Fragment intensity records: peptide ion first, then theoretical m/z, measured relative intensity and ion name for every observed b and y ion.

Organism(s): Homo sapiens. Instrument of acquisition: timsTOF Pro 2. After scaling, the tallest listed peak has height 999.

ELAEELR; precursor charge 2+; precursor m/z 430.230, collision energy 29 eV
mz[288.203]=135 [y(2)+]
mz[417.246]=293 [y(3)+]
mz[443.214]=207 [b(4)+]
mz[546.288]=324 [y(4)+]
mz[617.325]=999 [y(5)+]
mz[730.409]=235 [y(6)+]

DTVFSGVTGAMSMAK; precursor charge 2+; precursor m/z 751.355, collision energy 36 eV
mz[316.150]=887 [b(3)+]
mz[349.190]=629 [y(3)+]
mz[436.222]=606 [y(4)+]
mz[463.219]=449 [b(4)+]
mz[550.251]=292 [b(5)+]
mz[567.263]=629 [y(5)+]
mz[607.272]=573 [b(6)+]
mz[638.300]=471 [y(6)+]
mz[695.321]=640 [y(7)+]
mz[706.341]=292 [b(7)+]
mz[796.369]=550 [y(8)+]
mz[807.388]=999 [b(8)+]
mz[864.410]=573 [b(9)+]
mz[895.438]=752 [y(9)+]
mz[952.459]=629 [y(10)+]
mz[1039.491]=786 [y(11)+]
mz[1186.559]=236 [y(12)+]
mz[1285.628]=427 [y(13)+]

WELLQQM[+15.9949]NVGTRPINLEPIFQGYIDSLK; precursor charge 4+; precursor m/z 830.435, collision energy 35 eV
mz[316.129]=590 [b(2)+]
mz[429.213]=470 [b(3)+]
mz[462.256]=610 [y(4)+]
mz[535.779]=839 [y(9)++]
mz[542.297]=999 [b(4)+]
mz[640.848]=479 [y(11)++]
mz[670.356]=709 [b(5)+]
mz[705.369]=260 [y(12)++]
mz[736.869]=939 [b(12)++]
mz[738.403]=679 [y(6)+]
mz[795.425]=500 [y(7)+]
mz[841.938]=570 [b(14)++]
mz[898.959]=489 [b(15)++]
mz[923.483]=889 [y(8)+]
mz[955.501]=939 [b(16)++]
mz[1020.023]=819 [b(17)++]
mz[1070.552]=849 [y(9)+]
mz[1125.091]=909 [b(19)++]
mz[1130.620]=769 [y(20)++]
mz[1158.561]=230 [b(9)+]
mz[1183.636]=240 [y(10)+]
mz[1280.688]=479 [y(11)+]
mz[1291.165]=570 [b(22)++]

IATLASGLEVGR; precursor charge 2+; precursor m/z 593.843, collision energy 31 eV
mz[232.140]=146 [y(2)+]
mz[286.176]=186 [b(3)+]
mz[331.209]=204 [y(3)+]
mz[399.260]=45 [b(4)+]
mz[460.251]=104 [y(4)+]
mz[470.297]=20 [b(5)+]
mz[557.329]=80 [b(6)+]
mz[573.336]=162 [y(5)+]
mz[630.357]=187 [y(6)+]
mz[717.389]=166 [y(7)+]
mz[727.435]=101 [b(8)+]
mz[788.426]=999 [y(8)+]
mz[856.477]=104 [b(9)+]
mz[901.510]=141 [y(9)+]
mz[955.546]=38 [b(10)+]
mz[1002.558]=184 [y(10)+]
mz[1073.595]=55 [y(11)+]